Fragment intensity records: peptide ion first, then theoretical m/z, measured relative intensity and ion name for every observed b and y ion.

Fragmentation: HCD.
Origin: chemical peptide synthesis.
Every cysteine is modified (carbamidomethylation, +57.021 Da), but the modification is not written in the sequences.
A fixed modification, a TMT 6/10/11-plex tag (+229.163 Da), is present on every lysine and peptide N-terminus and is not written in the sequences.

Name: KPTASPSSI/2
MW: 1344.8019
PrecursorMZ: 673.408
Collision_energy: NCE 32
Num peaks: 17
132.102 3 y1
219.134 17 y2
306.166 6 y3
403.219 68 y4
428.786 27 b4^2
472.302 100 b5^2
490.251 15 y5
520.829 6 b6^2
564.345 96 b7^2
587.428 65 b1
607.861 99 b8^2
759.388 24 y8
785.529 3 b3
856.566 13 b4
943.598 35 b5
1127.682 3 b7
1214.714 1 b8

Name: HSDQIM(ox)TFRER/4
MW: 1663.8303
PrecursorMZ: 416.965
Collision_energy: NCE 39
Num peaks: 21
175.119 45 y1
184.118 92 b1^2
203.115 1 y4^3
227.634 28 b2^2
230.635 2 y3^2
285.148 82 b3^2
304.169 45 y4^2
349.177 30 b4^2
354.693 28 y5^2
367.229 100 b1
405.719 2 b5^2
428.211 17 y6^2
454.261 13 b2
460.263 1 y3
484.753 9 y7^2
548.782 3 y8^2
569.288 36 b3
606.296 2 y9^2
607.331 2 y4
697.347 11 b4
708.379 2 y5

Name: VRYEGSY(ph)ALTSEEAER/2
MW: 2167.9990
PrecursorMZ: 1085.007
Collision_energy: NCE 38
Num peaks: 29
175.119 100 y1
304.162 10 y2
329.239 22 b1
375.199 49 y3
485.340 32 b2
504.241 32 y4
618.287 13 b8^2
633.284 7 y5
648.403 8 b3
674.829 14 b9^2
720.316 18 y6
725.352 4 b10^2
777.446 34 b4
821.364 10 y7
833.390 6 b12^2
834.467 4 b5
897.911 10 b13^2
920.891 6 y15^2
921.499 3 b6
933.430 4 b14^2
934.448 6 y8
997.951 8 b15^2
1005.485 11 y9
1235.566 3 b8
1348.650 7 b9
1392.568 16 y12
1665.772 3 b12
1794.815 4 b13
1994.895 4 b15

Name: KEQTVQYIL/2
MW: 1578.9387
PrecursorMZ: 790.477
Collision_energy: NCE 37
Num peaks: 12
245.186 2 y2
473.292 20 b4^2
522.826 28 b5^2
586.856 100 b6^2
668.387 26 b7^2
716.471 2 b2
724.929 3 b8^2
844.529 2 b3
945.577 4 b4
1044.645 4 b5
1172.704 4 b6
1335.767 1 b7

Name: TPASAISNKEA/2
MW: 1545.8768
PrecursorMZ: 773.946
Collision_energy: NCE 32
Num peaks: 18
331.218 100 b1
499.308 6 b3
576.355 5 y3
586.340 6 b4
608.840 16 y10^2
657.377 8 b5
664.901 11 b9^2
690.398 7 y4
729.422 27 b10^2
770.461 9 b6
777.430 21 y5
857.493 2 b7
890.514 6 y6
961.552 4 y7
971.536 2 b8
1048.584 7 y8
1119.621 2 y9
1216.673 50 y10

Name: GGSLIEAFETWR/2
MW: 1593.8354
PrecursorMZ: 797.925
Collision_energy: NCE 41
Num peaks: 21
175.119 100 y1
287.192 15 b1
344.213 10 b2
361.198 10 y2
431.245 32 b3
462.246 27 y3
544.329 57 b4
591.289 6 y4
657.413 45 b5
738.357 5 y5
786.456 55 b6
809.394 27 y6
857.493 45 b7
938.437 11 y7
1004.561 13 b8
1051.521 8 y8
1133.604 12 b9
1164.605 4 y9
1234.652 5 b10
1251.637 11 y10
1420.731 11 b11

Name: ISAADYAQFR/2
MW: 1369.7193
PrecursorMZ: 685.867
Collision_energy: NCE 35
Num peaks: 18
175.119 35 y1
322.187 7 y2
343.254 35 b1
430.286 14 b2
450.246 4 y3
501.323 13 b3
521.283 5 y4
572.361 10 b4
684.346 96 y5
687.387 100 b5
799.373 5 y6
850.451 20 b6
870.410 5 y7
921.488 17 b7
941.448 7 y8
1028.480 32 y9
1049.547 10 b8
1196.615 3 b9

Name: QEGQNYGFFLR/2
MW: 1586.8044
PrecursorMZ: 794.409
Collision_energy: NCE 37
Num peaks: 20
175.119 100 y1
288.203 13 y2
358.229 65 b1
435.271 11 y3
487.271 45 b2
544.293 18 b3
582.340 7 y4
639.361 18 y5
672.351 36 b4
786.394 77 b5
802.425 15 y6
916.468 13 y7
949.458 18 b6
1006.479 54 b7
1044.526 6 y8
1101.548 49 y9
1153.548 30 b8
1230.590 31 y10
1300.616 11 b9
1413.700 18 b10

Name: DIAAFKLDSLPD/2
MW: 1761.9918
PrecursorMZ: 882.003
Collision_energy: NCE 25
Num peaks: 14
231.098 11 y2
345.197 7 b1
458.281 5 b2
529.318 5 b3
552.845 5 b6^2
600.355 3 b4
609.387 4 b7^2
666.900 63 b8^2
710.416 17 b9^2
747.424 4 b5
766.958 100 b10^2
815.484 3 b11^2
1016.583 3 y7
1532.909 2 b10

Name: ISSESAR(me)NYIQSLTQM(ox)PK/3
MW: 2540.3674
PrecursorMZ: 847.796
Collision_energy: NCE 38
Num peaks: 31
237.168 3 y2^2
343.254 26 b1
376.276 16 y1
430.286 13 b2
473.328 100 y2
487.777 6 b7^2
517.318 4 b3
544.799 7 b8^2
620.364 7 y3
626.330 10 b9^2
646.361 11 b4
682.872 11 b10^2
733.393 10 b5
746.901 18 b11^2
748.422 3 y4
790.418 24 b12^2
804.430 9 b6
846.960 18 b13^2
849.470 5 y5
897.483 23 b14^2
948.514 3 y14^2
961.513 19 b15^2
1035.030 3 b16^2
1049.586 3 y7
1100.068 2 y17^2
1177.645 4 y8
1251.653 2 b9
1364.737 3 b10
1492.796 2 b11
1692.912 2 b13
1793.959 1 b14

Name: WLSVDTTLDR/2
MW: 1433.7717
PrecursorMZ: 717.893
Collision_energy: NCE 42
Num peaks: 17
175.119 100 y1
290.146 7 y2
403.230 4 y3
416.250 37 b1
504.278 4 y4
529.334 17 b2
605.325 37 y5
616.366 18 b3
715.434 5 b4
720.352 3 y6
819.421 2 y7
830.461 16 b5
906.453 5 y8
931.509 3 b6
1019.537 5 y9
1032.556 1 b7
1260.667 2 b9

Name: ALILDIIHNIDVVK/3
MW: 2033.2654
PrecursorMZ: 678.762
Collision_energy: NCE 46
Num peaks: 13
301.207 15 b1
376.276 24 y1
414.291 28 b2
475.344 15 y2
527.375 30 b3
574.413 12 y3
640.460 11 b4
689.440 11 y4
755.486 100 b5
802.524 5 y5
868.570 19 b6
916.567 5 y6
981.655 6 b7

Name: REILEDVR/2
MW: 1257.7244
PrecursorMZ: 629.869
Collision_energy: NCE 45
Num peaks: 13
175.119 63 y1
274.187 100 y2
386.271 10 b1
389.214 2 y3
435.766 3 b5^2
493.279 9 b6^2
515.314 4 b2
628.398 3 b3
741.482 2 b4
744.425 3 y6
870.525 6 b5
873.468 2 y7
985.552 15 b6